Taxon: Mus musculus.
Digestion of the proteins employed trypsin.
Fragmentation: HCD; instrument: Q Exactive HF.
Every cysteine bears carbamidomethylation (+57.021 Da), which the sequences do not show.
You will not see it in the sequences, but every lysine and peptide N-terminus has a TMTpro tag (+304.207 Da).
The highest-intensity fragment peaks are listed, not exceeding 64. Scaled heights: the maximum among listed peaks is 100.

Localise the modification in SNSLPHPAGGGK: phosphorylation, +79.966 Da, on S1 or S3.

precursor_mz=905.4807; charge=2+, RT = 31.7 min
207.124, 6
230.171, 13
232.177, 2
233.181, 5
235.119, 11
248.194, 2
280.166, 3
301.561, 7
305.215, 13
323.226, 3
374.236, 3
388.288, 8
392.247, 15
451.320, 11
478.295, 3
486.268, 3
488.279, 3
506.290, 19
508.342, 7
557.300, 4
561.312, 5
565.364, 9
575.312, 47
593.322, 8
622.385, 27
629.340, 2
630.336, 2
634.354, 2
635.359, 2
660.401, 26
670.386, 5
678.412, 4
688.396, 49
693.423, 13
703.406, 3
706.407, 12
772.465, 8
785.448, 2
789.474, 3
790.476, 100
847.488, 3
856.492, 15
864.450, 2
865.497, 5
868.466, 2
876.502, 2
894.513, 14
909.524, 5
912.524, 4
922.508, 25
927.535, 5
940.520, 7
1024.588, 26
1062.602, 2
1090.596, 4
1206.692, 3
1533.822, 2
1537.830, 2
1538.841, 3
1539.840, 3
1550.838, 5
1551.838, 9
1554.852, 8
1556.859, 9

The ion evidence from b1+ at 392.247 and b2+ at 506.290 matches a modified S3 and not a modification on S1. Position of the modification: S3. Written out: SNS[Phospho]LPHPAGGGK.

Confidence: 0.99
Ion assignments:
* 207.124 = internal PH-CO
* 235.119 = internal PH
* 305.215 = tag ion
* 392.247 = b1+
* 451.320 = y1+
* 478.295 = a2+
* 488.279 = b2-H2O+
* 506.290 = b2+
* 508.342 = y2+
* 565.364 = y3+
* 575.312 = b3-H3PO4+
* 622.385 = y4+
* 688.396 = b4-H3PO4+
* 693.423 = y5+
* 785.448 = b5-H3PO4+
* 790.476 = y6+
* 856.492 = precursor-H3PO4++
* 922.508 = b6-H3PO4+
* 927.535 = y7+
* 1024.588 = y8+
* 1090.596 = b8-H3PO4+
* 1206.692 = y10-H3PO4+